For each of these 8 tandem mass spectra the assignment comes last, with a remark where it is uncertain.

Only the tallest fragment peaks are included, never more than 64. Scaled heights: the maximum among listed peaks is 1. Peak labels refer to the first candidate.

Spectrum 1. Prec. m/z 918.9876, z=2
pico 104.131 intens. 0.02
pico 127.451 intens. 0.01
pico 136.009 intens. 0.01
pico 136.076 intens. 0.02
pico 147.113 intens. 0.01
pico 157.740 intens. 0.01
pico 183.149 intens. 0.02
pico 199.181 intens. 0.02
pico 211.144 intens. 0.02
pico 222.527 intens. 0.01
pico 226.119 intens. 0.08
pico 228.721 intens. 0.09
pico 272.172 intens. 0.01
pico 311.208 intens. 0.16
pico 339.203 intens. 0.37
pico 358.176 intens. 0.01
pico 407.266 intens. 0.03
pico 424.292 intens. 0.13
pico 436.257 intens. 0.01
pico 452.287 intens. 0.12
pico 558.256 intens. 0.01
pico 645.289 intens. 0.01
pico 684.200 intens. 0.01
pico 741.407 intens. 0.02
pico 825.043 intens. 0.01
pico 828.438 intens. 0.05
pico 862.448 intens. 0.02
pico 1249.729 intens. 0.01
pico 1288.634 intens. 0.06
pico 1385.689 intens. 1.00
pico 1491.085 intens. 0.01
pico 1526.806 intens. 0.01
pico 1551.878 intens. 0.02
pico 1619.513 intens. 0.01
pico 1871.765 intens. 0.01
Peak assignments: 741.407 (y6), 828.438 (y7), 1288.634 (y11), 1385.689 (y12), 862.448 (y16^2+), 211.144 (b2), 339.203 (b4), 452.287 (b5), 183.149 (a2), 311.208 (a4), 424.292 (a5), 226.119 (int. PGA), 358.176 (int. PPY), 436.257 (int. PGALP), 558.256 (int. PPYAE), 645.289 (int. PPYAES), 136.076 (immonium Y)
Sequence: LPGALPPYAESPPC[Carbamidomethyl]VVR[Methyl]
Posterior probability: 0.35

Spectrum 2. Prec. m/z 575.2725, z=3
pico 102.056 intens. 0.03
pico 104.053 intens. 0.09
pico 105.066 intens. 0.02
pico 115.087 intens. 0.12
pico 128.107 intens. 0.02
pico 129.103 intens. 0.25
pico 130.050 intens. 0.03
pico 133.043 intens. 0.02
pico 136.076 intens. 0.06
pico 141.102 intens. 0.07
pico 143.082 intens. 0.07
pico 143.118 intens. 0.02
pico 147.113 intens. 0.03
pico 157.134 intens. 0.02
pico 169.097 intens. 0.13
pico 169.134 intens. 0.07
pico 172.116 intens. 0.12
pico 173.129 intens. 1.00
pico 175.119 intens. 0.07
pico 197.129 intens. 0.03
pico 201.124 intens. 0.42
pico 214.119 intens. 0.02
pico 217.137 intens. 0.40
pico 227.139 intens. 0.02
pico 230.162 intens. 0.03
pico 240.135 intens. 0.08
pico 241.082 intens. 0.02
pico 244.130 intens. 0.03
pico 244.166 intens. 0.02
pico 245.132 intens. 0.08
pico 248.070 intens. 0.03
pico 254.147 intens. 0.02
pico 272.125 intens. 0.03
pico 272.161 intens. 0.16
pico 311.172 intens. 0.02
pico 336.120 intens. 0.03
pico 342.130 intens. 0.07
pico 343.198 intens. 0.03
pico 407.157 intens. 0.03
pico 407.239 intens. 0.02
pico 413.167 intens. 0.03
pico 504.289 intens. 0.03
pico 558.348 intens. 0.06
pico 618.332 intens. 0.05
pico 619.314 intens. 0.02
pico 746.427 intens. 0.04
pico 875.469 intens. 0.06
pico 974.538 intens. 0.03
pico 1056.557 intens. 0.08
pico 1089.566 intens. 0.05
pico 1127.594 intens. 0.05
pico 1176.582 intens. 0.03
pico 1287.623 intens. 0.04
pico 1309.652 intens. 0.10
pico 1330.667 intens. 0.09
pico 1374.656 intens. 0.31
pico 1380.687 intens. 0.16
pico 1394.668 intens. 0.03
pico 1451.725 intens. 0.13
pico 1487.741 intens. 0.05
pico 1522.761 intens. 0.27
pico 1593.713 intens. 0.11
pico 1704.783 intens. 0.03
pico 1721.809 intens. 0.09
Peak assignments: 175.119 (y1), 558.348 (y4), 1176.582 (y9), 1593.713 (y13), 169.097 (b2-NH3), 1721.809 (precursor), 102.056 (immonium E), 104.053 (immonium M), 133.043 (immonium C(cam))
Sequence: KGNMDETC[Carbamidomethyl]IDQVRR isolated at M+2
Posterior probability: 0.35

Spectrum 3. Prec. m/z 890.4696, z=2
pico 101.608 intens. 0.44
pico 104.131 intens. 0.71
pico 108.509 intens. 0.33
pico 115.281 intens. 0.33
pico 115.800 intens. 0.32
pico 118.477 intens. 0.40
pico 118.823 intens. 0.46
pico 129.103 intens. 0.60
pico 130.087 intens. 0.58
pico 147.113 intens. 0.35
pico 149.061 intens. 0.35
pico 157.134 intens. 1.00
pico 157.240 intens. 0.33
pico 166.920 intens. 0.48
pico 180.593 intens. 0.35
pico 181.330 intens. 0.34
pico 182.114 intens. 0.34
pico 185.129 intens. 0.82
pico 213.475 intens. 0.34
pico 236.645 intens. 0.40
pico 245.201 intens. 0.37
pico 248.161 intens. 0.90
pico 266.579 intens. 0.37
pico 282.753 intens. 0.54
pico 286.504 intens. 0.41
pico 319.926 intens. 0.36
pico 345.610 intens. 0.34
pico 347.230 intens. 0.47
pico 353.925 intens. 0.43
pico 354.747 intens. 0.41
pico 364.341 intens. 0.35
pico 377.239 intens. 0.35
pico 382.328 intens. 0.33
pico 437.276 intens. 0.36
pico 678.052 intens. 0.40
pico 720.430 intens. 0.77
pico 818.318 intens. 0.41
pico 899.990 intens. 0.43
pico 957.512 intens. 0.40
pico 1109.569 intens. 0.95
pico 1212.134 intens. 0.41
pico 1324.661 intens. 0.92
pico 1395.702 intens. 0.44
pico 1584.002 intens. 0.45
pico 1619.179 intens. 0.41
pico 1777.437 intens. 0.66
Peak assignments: 147.113 (y1), 248.161 (y2), 347.230 (y3), 720.430 (y6), 1109.569 (y9), 1324.661 (y11), 1395.702 (y12), 185.129 (b2), 129.103 (y1-H2O), 130.087 (y1-NH3), 157.134 (a2)
Sequence: AITVASQTNC[Propionamide]PLYVTK
Posterior probability: 0.70

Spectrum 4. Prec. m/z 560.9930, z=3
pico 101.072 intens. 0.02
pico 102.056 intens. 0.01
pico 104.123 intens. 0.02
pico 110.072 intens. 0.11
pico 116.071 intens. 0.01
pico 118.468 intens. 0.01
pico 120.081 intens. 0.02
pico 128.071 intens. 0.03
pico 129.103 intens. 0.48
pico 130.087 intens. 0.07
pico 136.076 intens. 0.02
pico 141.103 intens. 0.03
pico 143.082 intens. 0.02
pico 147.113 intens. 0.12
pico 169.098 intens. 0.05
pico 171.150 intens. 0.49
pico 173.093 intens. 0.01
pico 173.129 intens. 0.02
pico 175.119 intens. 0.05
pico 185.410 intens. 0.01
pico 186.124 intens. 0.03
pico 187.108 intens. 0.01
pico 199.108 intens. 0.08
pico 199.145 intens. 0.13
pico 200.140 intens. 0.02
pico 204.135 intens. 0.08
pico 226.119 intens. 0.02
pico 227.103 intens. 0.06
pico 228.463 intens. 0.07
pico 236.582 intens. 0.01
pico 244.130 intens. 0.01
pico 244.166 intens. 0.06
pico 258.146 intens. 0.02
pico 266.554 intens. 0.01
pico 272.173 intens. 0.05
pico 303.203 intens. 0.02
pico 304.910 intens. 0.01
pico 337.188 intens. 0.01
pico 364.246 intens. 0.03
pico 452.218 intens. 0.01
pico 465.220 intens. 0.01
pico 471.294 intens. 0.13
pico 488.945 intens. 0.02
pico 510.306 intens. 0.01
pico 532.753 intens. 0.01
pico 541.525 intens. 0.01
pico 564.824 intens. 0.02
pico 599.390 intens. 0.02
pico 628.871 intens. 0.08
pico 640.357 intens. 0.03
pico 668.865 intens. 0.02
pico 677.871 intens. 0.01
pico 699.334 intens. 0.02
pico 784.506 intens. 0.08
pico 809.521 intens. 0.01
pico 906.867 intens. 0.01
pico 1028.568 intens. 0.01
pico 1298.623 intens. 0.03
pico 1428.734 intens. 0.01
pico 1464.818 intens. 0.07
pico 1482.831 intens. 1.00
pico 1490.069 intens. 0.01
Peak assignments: 147.113 (y1), 204.135 (y2), 303.203 (y3), 471.294 (y5), 599.390 (y6), 784.506 (y7), 564.824 (y11^2+), 628.871 (y12^2+), 1482.831 (y14), 199.145 (b2), 129.103 (y1-H2O), 130.087 (y1-NH3), 186.124 (y2-H2O), 187.108 (y2-NH3), 1464.818 (y14-H2O), 171.150 (a2), 141.103 (int. PA-CO), 169.098 (int. PA), 173.093 (int. TA), 199.108 (int. PE-CO), 227.103 (int. PE), 258.146 (int. EK), 102.056 (immonium E)
Sequence: VVPEKGTADK[Carbamidomethyl]KPAVGK
Posterior probability: 0.55
Not ruled out: VVPEKGTAD[Carbamidomethyl]KKPAVGK - 0.10

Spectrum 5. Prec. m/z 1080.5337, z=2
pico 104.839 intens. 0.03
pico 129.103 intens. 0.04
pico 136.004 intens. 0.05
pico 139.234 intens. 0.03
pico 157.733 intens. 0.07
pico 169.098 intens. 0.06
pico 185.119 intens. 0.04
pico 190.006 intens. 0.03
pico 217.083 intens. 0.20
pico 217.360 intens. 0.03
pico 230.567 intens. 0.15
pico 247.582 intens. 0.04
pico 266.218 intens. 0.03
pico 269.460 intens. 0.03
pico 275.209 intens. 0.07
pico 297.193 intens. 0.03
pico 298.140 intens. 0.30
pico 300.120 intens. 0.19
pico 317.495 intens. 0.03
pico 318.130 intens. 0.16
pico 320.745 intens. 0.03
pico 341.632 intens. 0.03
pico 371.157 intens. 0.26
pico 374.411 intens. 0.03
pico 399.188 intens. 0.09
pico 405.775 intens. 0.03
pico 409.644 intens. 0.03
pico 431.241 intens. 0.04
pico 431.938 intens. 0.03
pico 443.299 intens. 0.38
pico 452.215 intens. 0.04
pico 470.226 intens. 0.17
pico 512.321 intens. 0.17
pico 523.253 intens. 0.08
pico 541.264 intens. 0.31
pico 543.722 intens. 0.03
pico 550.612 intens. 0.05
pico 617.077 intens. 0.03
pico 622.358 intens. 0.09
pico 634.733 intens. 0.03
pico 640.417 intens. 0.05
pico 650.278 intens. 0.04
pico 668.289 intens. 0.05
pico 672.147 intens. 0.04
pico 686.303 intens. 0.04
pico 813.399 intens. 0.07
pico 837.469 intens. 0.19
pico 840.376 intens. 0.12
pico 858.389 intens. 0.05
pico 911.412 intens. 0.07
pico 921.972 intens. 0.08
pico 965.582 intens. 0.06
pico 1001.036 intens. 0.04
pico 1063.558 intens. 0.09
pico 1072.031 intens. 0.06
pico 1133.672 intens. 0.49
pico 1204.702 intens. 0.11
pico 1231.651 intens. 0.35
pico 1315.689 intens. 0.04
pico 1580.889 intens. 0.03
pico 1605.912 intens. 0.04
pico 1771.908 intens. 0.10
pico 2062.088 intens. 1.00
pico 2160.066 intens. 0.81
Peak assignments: 275.209 (y2), 443.299 (y4), 1063.558 (y9), 1231.651 (y11), 1771.908 (y17), 921.972 (y18^2+), 217.083 (b2), 318.130 (b3), 686.303 (b7), 858.389 (b9), 129.103 (y1-H2O), 512.321 (y5-H3PO4), 640.417 (y6-H3PO4), 965.582 (y9-H3PO4), 1133.672 (y11-H3PO4), 1204.702 (y12-H3PO4), 837.469 (y17-H3PO4^2+), 300.120 (b3-H2O), 371.157 (b4-H2O), 668.289 (b7-H2O), 840.376 (b9-H2O), 911.412 (b10-H2O), 1072.031 (precursor-NH3^2+), 2160.066 (precursor), 169.098 (int. AP), 297.193 (int. PAK), 298.140 (int. PAE), 399.188 (int. ETAP), 470.226 (int. PAETA), 541.264 (int. PAETAA), 622.358 (int. PAPVEK)
Sequence: SETAPAETAAPAPVEKS[Phospho]PAKK
Posterior probability: 0.99

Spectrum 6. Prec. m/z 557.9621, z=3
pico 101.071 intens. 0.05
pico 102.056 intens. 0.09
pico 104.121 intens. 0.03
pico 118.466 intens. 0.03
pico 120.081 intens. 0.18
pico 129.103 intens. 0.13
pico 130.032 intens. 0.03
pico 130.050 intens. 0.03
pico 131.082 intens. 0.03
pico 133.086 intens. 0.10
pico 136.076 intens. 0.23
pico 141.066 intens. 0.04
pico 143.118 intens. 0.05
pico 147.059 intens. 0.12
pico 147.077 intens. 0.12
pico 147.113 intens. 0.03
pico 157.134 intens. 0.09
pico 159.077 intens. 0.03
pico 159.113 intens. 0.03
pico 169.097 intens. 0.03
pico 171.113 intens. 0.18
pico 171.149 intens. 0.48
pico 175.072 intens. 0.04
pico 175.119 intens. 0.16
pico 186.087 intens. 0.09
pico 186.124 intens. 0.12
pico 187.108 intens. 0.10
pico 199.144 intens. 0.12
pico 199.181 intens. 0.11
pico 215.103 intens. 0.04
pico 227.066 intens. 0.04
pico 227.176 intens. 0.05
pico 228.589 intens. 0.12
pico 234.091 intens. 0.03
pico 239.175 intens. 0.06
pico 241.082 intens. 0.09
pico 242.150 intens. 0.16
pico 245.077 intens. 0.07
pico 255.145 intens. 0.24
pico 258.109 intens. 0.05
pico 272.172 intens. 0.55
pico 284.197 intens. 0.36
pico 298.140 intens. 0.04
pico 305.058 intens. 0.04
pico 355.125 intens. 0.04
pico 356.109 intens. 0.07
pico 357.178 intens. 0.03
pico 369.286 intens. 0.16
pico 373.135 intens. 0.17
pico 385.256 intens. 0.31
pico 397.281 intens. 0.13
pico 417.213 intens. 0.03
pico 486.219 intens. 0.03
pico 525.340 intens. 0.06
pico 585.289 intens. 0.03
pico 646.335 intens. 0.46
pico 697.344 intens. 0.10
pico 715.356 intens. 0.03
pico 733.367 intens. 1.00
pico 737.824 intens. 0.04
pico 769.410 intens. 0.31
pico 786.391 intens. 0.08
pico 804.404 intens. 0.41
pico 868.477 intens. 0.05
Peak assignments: 175.119 (y1), 272.172 (y2), 385.256 (y3), 646.335 (y5), 733.367 (y6), 804.404 (y7), 171.113 (b2), 284.197 (b3), 397.281 (b4), 525.340 (b5), 769.410 (b7), 868.477 (b8), 255.145 (y2-NH3), 715.356 (y6-H2O), 786.391 (y7-H2O), 143.118 (a2), 369.286 (a4), 131.082 (int. AS-CO), 141.066 (int. AS-H2O), 147.077 (int. SS-CO), 159.077 (int. AS), 175.072 (int. SS), 187.108 (int. DV-CO), 199.181 (int. LI-CO), 215.103 (int. DV), 227.066 (int. ED-H2O), 227.176 (int. LI), 242.150 (int. IQ), 245.077 (int. ED), 258.109 (int. QE), 355.125 (int. QED-H2O), 373.135 (int. QED), 486.219 (int. IQED), 101.071 (immonium Q), 102.056 (immonium E)
Sequence: LGLIQEDVASSC[Propionamide]IPR
Posterior probability: 0.75

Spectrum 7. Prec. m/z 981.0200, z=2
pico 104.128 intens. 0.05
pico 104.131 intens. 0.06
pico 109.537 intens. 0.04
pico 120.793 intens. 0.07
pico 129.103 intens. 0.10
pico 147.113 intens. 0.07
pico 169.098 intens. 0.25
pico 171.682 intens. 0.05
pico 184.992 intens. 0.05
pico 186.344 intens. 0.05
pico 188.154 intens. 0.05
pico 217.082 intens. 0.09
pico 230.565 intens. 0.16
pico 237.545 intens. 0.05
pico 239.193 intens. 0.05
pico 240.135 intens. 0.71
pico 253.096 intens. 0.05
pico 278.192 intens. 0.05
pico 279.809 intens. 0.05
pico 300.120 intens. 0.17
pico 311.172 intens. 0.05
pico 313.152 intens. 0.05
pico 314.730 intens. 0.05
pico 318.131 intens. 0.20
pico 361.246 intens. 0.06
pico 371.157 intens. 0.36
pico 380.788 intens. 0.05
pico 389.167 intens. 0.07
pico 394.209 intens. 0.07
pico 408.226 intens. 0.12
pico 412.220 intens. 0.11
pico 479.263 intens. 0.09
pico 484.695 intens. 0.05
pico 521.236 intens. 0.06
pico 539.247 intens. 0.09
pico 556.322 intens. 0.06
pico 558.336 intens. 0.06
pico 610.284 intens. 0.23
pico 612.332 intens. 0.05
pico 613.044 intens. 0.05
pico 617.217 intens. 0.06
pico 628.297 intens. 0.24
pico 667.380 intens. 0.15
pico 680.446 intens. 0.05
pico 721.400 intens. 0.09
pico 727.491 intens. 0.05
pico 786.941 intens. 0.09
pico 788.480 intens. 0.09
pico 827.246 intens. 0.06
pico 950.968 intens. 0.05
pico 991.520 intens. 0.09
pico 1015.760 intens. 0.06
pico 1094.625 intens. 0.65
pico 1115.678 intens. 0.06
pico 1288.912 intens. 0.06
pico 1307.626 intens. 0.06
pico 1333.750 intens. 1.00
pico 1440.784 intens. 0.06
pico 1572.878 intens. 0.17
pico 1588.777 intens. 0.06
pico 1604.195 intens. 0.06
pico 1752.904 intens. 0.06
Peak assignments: 147.113 (y1), 1094.625 (y10), 1333.750 (y13), 667.380 (y13^2+), 1572.878 (y16), 786.941 (y16^2+), 217.082 (b2), 318.131 (b3), 389.167 (b4), 628.297 (b7), 129.103 (y1-H2O), 300.120 (b3-H2O), 371.157 (b4-H2O), 539.247 (b6-H2O), 610.284 (b7-H2O), 169.098 (int. AP), 240.135 (int. APA), 311.172 (int. APAA), 408.226 (int. PAAPA), 479.263 (int. PAAPAA)
Sequence: SETAPAAPAAPAPAEK[Carbamidomethyl]TPVK
Posterior probability: 0.25
Not ruled out: SETAPAAPAAPAPAE[Carbamidomethyl]KTPVK - 0.15

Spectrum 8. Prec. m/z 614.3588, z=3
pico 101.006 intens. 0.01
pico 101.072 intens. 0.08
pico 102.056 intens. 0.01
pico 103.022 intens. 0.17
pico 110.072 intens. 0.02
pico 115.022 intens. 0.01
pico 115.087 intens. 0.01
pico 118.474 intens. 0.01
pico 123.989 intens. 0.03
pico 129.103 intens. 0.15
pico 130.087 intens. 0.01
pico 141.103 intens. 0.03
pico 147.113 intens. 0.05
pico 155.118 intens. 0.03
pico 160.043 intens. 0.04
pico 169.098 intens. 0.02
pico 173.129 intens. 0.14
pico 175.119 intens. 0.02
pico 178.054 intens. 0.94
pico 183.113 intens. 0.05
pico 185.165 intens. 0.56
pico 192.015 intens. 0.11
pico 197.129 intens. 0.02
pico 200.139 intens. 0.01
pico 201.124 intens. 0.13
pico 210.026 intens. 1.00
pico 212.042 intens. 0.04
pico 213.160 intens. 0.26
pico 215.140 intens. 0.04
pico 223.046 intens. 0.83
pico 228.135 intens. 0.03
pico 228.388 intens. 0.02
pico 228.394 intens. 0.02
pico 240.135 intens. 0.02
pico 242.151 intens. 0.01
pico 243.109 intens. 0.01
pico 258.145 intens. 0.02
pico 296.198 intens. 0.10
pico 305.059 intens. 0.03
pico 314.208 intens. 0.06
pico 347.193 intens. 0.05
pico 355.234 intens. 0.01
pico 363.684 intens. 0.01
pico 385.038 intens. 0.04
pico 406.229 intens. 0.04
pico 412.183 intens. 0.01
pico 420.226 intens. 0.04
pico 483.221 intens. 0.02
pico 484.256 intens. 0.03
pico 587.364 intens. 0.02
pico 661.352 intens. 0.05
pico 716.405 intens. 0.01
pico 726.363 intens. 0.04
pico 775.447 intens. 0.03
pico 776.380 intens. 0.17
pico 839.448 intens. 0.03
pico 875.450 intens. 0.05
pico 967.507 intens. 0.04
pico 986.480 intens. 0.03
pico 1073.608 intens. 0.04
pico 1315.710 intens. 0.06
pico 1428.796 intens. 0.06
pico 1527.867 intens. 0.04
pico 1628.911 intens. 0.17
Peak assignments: 147.113 (y1), 716.405 (y5), 1073.608 (y8), 1315.710 (y10), 1428.796 (y11), 1527.867 (y12), 1628.911 (y13), 213.160 (b2), 314.208 (b3), 129.103 (y1-H2O), 130.087 (y1-NH3), 200.139 (y3-NH3^2+), 296.198 (b3-H2O), 185.165 (a2), 101.072 (immonium Q)
Sequence: VLTVINQTQKE[Carbamidomethyl]NLRK
Posterior probability: 0.25

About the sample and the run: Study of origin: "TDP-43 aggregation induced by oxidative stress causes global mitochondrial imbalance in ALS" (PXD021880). Biological source: Mus musculus. Digest: trypsin. Instrument: Q Exactive HF. Charge deconvolution was applied to those fragments whose charge was readable.